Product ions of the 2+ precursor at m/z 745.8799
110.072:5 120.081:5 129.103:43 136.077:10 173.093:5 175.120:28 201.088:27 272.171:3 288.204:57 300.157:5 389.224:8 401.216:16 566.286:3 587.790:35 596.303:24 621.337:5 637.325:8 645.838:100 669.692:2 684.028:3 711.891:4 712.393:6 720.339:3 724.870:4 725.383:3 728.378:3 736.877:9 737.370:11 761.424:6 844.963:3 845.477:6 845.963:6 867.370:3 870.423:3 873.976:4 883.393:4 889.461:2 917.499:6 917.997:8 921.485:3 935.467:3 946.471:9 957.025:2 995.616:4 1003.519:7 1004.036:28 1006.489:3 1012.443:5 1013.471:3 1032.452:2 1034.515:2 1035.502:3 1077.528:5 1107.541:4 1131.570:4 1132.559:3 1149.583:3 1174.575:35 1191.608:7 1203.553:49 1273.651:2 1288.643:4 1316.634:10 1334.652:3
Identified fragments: immonium F 120.08 | a2 173.09 | y1 175.12 | b2 201.09 | y2 288.20 | b3 300.16 | y6²⁺ 389.22 | y10-NH3²⁺ 587.79 | y10²⁺ 596.30 | y5 621.34 | y11-NH3²⁺ 637.33 | y11²⁺ 645.84 | parent-H2O²⁺ 736.88 | parent-NH3²⁺ 737.37 | b8 870.42 | y7-NH3 889.46 | y8-NH3 946.47 | y9-NH3 1077.53 | y10-NH3 1174.58 | y10 1191.61 | b11 1203.55 | y11-NH3 1273.65 | a12 1288.64 | b12 1316.63
Candidate: AEVPMGERFGELR (prob. 0.99)
PTMs: none | Formula: C64H103N19O20S | Calculated monoisotopic mass: 1489.7347 Da | Error: +7.0 ppm | Matched intensity: 66% | Cleavages seen: 6 of 12 | Taxon: Acididesulfobacillus acetoxydans | Precursor neutral mass: 1489.745 Da | Specificity: one end was not made by the enzyme

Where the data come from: The sample was sourced from Acididesulfobacillus acetoxydans. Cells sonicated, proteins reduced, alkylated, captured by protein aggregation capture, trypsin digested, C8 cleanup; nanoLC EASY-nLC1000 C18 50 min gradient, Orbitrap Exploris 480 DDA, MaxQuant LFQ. The sample: strain: DSM 29876; material: cells; medium: anoxic basal medium with glycerol and yeast extract; time: mid-exponential phase; treatment: sulfate as electron acceptor (20 mM sulfate). The enzyme used for digestion was trypsin. Fragmentation by HCD; spectra measured on Orbitrap Exploris 480.